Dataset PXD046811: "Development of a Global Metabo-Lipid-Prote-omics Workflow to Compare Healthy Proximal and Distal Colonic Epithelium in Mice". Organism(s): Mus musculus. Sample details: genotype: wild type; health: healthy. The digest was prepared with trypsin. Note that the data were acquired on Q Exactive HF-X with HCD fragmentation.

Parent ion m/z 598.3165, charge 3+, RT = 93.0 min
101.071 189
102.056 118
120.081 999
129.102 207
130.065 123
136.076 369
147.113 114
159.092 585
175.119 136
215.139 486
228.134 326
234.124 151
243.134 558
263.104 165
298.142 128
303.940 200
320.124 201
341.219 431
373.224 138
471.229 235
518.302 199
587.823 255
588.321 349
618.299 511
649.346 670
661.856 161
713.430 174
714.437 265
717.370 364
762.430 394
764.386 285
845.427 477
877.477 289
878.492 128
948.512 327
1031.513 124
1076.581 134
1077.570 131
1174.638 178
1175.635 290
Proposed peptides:
* RAQDFVQWLMNTKR (99%)
Modified residues: none; Calculated monoisotopic mass: 1791.9203 Da; Precursor error: +4.1 ppm; Cleavages seen: 8 of 13; Measured neutral mass: 1791.928 Da; Order taken from the database: R1-D4, N11-K13
Interpreted peaks:
101.071 189 imm(Q)
102.056 118 unknown
120.081 999 imm(F)
129.102 207 unknown
130.065 123 unknown
136.076 369 unknown
147.113 114 unknown
159.092 585 imm(W)
175.119 136 y1
215.139 486 unknown
228.134 326 VQ internal
234.124 151 unknown
243.134 558 unknown
263.104 165 DF internal
298.142 128 unknown
303.940 200 unknown
320.124 201 unknown
341.219 431 unknown
373.224 138 unknown
471.229 235 b4
518.302 199 y4
587.823 255 unknown
588.321 349 y9++
618.299 511 b5
649.346 670 y5
661.856 161 y10++
713.430 174 unknown
714.437 265 unknown
717.370 364 b6
762.430 394 y6
764.386 285 unknown
845.427 477 b7
877.477 289 unknown
878.492 128 unknown
948.512 327 y7
1031.513 124 b8
1076.581 134 unknown
1077.570 131 unknown
1174.638 178 unknown
1175.635 290 y9